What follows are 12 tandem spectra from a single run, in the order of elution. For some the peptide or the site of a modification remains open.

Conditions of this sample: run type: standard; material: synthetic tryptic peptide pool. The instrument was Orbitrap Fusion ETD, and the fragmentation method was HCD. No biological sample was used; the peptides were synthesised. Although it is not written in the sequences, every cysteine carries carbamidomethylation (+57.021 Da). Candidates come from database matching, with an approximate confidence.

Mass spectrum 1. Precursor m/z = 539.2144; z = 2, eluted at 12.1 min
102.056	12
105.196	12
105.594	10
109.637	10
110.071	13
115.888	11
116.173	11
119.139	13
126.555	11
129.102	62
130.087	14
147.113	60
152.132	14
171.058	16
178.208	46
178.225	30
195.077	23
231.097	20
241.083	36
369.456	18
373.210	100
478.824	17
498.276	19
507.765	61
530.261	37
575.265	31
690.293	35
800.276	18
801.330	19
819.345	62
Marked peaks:
a1: 102.06
y1-H2O: 129.10
y1-NH3: 130.09
y1: 147.11
a2: 231.10
b2-H2O: 241.08
y3: 373.21
y5: 575.27
y6: 690.29
y7-H2O: 801.33
y7: 819.35
Candidates: {"EEEDSDPEK": "strong, 95%"}
Chemical formula: C42H64N10O23; Calculated monoisotopic mass: 1076.4146 Da; Bond coverage: 5 of 8

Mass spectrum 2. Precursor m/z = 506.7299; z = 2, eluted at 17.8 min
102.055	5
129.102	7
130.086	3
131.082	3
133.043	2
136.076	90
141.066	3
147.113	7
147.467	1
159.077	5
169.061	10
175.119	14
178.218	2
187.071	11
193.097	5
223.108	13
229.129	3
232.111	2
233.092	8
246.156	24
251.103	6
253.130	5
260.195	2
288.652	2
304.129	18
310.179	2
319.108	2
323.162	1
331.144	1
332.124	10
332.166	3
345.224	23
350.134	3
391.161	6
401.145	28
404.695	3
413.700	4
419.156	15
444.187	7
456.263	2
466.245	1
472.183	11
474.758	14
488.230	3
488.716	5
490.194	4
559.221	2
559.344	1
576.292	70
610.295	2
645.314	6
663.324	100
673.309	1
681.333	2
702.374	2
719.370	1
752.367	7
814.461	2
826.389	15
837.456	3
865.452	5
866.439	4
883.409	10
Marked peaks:
a1: 102.06
imm. C(cam): 133.04
imm. Y: 136.08
a2: 159.08
b2-H2O: 169.06
y1: 175.12
b2: 187.07
internal YS-CO: 223.11
y2-NH3: 229.13
internal YS-H2O: 233.09
y2: 246.16
internal YS: 251.10
y4^2+: 253.13
y5^2+: 288.65
internal SAC: 319.11
y6-H2O^2+: 323.16
internal ACV: 331.14
b3-H2O: 332.12
y6^2+: 332.17
y3: 345.22
b3: 350.13
y7-H2O^2+: 404.70
y7^2+: 413.70
b4-H2O: 419.16
y4-NH3: 488.23
b5-H2O: 490.19
y5: 576.29
y6-H2O: 645.31
y6: 663.32
y7: 826.39
y8: 883.41
Candidates: {"EGYSACVAR": "very strong, 99%"}
Chemical formula: C41H65N13O15S; Calculated monoisotopic mass: 1011.4444 Da; Bond coverage: 8 of 8

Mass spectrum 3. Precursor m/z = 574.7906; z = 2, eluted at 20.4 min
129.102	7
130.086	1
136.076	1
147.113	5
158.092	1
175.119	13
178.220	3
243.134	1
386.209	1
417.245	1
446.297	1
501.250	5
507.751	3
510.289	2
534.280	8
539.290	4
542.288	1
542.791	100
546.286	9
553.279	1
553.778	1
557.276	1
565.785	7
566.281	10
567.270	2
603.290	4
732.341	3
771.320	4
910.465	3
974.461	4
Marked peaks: nothing assigned
Candidates: none found
Part of the spectrum fits: RLM[Oxidation]ADELER, 2+, precursor 574.79. Ions: y1 175.12, y3 417.25, y4 546.29, b5 603.29, b6 732.34, b8 974.46

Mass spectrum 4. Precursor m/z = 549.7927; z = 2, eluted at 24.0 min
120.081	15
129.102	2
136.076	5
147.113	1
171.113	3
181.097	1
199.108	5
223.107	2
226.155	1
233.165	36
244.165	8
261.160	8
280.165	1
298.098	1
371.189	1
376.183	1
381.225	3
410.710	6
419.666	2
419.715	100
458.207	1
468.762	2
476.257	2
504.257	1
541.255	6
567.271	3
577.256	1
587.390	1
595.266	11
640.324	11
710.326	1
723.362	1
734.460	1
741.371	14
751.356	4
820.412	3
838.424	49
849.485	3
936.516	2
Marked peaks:
imm. F: 120.08
y1-H2O: 129.10
y1: 147.11
internal PT-CO: 171.11
internal PT-H2O: 181.10
internal PT: 199.11
y2-H2O: 226.16
a2: 233.17
y2: 244.17
b2: 261.16
internal CH: 298.10
y6^2+: 371.19
y3: 381.23
y7-H2O^2+: 410.71
y7^2+: 419.72
internal PTVC: 458.21
y8^2+: 476.26
y4: 541.26
internal PTVCH: 595.27
y5: 640.32
y6-H2O: 723.36
y6: 741.37
y7-H2O: 820.41
y7: 838.42
Candidates: {"FLPTVCHPK": "very strong, 99%"}
Chemical formula: C51H79N13O12S; Calculated monoisotopic mass: 1097.5692 Da; Bond coverage: 8 of 8

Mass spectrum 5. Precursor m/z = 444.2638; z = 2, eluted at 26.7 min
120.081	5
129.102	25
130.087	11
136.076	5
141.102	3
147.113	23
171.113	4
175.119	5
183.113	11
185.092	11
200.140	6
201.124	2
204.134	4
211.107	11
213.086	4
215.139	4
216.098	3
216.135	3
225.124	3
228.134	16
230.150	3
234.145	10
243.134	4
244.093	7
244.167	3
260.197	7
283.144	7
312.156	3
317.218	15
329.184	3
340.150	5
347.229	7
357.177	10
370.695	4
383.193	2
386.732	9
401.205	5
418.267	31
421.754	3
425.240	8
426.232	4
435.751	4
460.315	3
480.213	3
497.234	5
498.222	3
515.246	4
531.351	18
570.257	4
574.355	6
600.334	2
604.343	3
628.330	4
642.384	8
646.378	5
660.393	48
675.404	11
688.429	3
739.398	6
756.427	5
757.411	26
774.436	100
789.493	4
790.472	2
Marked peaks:
y1-H2O: 129.10
y1-NH3: 130.09
y1: 147.11
internal GI: 171.11
a2: 200.14
y4-NH3^2+: 201.12
b2-NH3: 211.11
internal LT: 215.14
internal NE-CO: 216.10
internal EL-H2O: 225.12
b2: 228.13
internal EL: 243.13
internal NE: 244.09
y2: 260.20
y3: 317.22
a3: 329.18
b3-NH3: 340.15
b3: 357.18
internal ELTG: 401.21
y4: 418.27
p-NH3^2+: 435.75
y5: 531.35
a6: 600.33
b6: 628.33
y6-H2O: 642.38
y6: 660.39
y7-H2O: 756.43
y7-NH3: 757.41
y7: 774.44
Candidates: {"INELTGIK": "very strong, 98%"}
Chemical formula: C39H70N10O13; Calculated monoisotopic mass: 886.5124 Da; Bond coverage: 7 of 7

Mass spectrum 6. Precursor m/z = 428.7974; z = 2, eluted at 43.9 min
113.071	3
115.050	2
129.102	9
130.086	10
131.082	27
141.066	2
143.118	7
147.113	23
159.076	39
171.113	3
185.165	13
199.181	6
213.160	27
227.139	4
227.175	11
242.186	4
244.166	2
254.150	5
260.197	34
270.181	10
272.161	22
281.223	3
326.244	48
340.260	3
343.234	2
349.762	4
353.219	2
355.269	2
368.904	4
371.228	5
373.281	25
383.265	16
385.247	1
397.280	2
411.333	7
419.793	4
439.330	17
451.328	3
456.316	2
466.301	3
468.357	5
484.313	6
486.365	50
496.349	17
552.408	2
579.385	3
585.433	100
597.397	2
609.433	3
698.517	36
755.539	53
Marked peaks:
y1-H2O: 129.10
y1-NH3: 130.09
a2: 131.08
b2-H2O: 141.07
y1: 147.11
b2: 159.08
internal LV-CO: 185.17
internal LI-CO: 199.18
internal LV: 213.16
internal LI: 227.18
y2-H2O: 242.19
a3: 244.17
b3-H2O: 254.15
y2: 260.20
b3: 272.16
internal LVL: 326.24
internal LIL: 340.26
a4: 343.23
y6^2+: 349.76
b4-H2O: 353.22
y3-H2O: 355.27
b4: 371.23
y3: 373.28
p-H2O^2+: 419.79
internal LVLI: 439.33
a5: 456.32
b5-H2O: 466.30
y4-H2O: 468.36
b5: 484.31
y4: 486.37
b6-H2O: 579.39
y5: 585.43
b6: 597.40
y6: 698.52
Candidates: {"ASLVLILK": "strong, 95%"}
Chemical formula: C41H77N9O10; Calculated monoisotopic mass: 855.5793 Da; Bond coverage: 6 of 7

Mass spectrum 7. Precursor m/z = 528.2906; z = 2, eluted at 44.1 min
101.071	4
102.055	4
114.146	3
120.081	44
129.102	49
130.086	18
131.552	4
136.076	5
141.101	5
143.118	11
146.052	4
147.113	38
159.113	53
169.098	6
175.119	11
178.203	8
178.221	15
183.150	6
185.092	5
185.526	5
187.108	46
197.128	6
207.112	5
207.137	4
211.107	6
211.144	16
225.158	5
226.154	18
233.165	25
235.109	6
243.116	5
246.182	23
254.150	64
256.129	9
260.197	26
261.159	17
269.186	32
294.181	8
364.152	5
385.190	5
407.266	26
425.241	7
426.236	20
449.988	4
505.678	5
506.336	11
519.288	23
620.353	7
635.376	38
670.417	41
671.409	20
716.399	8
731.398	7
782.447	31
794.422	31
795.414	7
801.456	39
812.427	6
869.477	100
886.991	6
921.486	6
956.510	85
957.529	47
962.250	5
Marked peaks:
imm. E: 102.06
imm. F: 120.08
y1-H2O: 129.10
y1-NH3: 130.09
y1: 147.11
a2: 159.11
b2-H2O: 169.10
b2: 187.11
internal SF-CO: 207.11
internal FL-CO: 233.17
internal SF: 235.11
b3-H2O: 256.13
y2: 260.20
internal FL: 261.16
internal SFE: 364.15
y3: 407.27
y7-H2O^2+: 426.24
y4: 506.34
p-H2O^2+: 519.29
y5: 635.38
y6: 782.45
y7: 869.48
y8: 956.51
y8 iso1: 957.53
Candidates: {"VSSFEVFLK": "very strong, 98%"}
Chemical formula: C51H78N10O14; Calculated monoisotopic mass: 1054.5699 Da; Bond coverage: 8 of 8

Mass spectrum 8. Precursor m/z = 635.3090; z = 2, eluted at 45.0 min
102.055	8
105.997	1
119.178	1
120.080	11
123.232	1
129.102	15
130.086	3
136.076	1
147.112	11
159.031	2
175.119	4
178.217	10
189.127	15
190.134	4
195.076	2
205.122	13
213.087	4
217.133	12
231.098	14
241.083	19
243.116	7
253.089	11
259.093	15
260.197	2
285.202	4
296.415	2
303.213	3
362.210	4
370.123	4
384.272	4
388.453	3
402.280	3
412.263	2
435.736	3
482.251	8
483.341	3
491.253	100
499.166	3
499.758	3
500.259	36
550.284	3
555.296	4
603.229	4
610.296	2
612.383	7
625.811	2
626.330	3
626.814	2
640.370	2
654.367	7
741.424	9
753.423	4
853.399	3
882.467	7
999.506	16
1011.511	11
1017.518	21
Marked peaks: nothing assigned
Candidates: unidentified

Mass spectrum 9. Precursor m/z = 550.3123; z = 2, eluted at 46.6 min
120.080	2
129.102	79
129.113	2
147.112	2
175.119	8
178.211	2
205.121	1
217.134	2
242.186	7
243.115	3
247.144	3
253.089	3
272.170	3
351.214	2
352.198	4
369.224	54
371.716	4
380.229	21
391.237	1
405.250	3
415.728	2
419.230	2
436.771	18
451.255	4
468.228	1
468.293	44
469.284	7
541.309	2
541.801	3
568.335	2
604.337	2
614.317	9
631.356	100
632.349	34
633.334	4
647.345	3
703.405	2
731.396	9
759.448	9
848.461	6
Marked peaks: nothing assigned
Candidates: no confident match

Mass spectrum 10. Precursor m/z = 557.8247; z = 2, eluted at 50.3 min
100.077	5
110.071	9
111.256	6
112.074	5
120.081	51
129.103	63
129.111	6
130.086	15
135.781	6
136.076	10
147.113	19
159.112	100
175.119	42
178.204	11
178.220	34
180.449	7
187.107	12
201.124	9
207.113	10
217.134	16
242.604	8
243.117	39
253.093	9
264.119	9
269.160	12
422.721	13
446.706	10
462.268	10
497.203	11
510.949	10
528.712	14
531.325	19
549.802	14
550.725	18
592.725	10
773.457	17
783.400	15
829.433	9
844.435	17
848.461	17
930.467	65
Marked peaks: nothing assigned
Candidates: no peptide assigned

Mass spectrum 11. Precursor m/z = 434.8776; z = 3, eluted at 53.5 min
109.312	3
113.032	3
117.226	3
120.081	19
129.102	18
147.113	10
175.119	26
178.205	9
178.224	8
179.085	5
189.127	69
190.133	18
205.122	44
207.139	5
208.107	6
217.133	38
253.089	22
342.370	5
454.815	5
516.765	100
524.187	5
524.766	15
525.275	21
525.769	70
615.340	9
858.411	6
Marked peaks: nothing assigned
Candidates: unknown

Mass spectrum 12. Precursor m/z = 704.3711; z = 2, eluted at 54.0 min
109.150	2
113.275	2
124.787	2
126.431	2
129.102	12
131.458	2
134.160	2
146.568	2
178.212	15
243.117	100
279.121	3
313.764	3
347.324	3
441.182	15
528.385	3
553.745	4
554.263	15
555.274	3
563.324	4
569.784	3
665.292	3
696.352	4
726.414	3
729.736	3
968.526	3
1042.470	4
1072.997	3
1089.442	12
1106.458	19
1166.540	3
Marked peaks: nothing assigned
Candidates: no confident match